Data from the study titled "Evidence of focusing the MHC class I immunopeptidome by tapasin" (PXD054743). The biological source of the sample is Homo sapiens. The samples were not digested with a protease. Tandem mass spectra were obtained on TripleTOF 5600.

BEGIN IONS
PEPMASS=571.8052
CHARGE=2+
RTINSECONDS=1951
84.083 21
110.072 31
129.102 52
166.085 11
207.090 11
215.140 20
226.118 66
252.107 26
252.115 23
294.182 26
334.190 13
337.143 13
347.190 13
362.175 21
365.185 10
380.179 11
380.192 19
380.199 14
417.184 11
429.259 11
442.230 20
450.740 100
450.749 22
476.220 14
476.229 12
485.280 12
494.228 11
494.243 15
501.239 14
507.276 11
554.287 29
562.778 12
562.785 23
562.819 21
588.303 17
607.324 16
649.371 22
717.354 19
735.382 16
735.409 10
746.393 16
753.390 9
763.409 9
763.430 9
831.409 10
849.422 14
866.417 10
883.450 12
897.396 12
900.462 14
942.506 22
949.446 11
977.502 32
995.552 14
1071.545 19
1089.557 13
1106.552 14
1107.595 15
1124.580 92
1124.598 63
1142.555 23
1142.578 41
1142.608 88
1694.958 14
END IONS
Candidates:
#1 EIHNLQNKF | 0.99
Mods: none
Elemental formula: C51H79N15O15
Calculated monoisotopic mass: 1141.5880 Da
Precursor error: +6.9 ppm
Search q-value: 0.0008
Measured neutral mass: 1141.596 Da
Residues the ladder does not order: none
Assignments: y1 166.085 | y2 294.182 | y5 649.371 | y6 763.409 | y7 900.462 | y7++ 450.740 | y8++ 507.276 | b3 380.192 | b4 494.243 | b5 607.324 | b6 735.382 | b7 849.422 | b8 977.502 | y6-NH3 746.393 | y7-NH3 883.450 | y7-NH3++ 442.230 | b4-H2O 476.229 | b6-H2O 717.354 | b7-H2O 831.409 | a2 215.140 | precursor-H2O++ 562.785 | imm. H 110.072